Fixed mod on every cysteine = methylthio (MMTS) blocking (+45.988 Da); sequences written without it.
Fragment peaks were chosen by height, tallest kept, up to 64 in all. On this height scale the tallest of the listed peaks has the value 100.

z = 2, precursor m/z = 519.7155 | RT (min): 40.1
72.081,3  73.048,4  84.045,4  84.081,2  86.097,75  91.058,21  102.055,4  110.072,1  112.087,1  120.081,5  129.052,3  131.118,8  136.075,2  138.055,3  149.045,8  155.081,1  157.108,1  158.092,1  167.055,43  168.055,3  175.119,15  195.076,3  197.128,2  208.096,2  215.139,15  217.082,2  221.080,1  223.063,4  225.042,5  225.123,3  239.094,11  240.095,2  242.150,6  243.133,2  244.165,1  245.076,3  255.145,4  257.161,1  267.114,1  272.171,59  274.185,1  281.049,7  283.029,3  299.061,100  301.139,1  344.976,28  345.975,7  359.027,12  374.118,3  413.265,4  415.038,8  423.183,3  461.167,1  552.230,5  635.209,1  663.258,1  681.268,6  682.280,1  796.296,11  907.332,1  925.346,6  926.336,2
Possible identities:
  IEDEECVR [99%]
Monoisotopic mass: 1037.4158 Da
Mass error: +0.6 ppm
Intensity explained: 30%
Bonds covered: 7 of 7
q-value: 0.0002
Organism: Homo sapiens
Residues whose order the peaks leave open: none
Labelled peaks: 72.08: imm. V | 84.05: imm. E-H2O | 86.10: imm. L/I | 102.06: imm. E | 112.09: imm. R-NH3 | 157.11: y1-H2O | 158.09: y1-NH3 | 175.12: y1 | 215.14: a2 | 225.12: b2-H2O | 243.13: b2 | 257.16: y2-NH3 | 274.19: y2 | 374.12: EDE internal | 423.18: y3 | 552.23: y4 | 663.26: y5-H2O | 681.27: y5 | 796.30: y6 | 907.33: y7-H2O | 925.35: y7

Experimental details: The origin of the sample is Homo sapiens. Sample details: strain: HEK293T; material: cells (anti-FLAG immunoprecipitate); time: 48 h after transfection; extract: glycine eluate, trypsin digest. Proteins were proteolysed with trypsin. MS2 spectra: HCD, acquired on Q Exactive.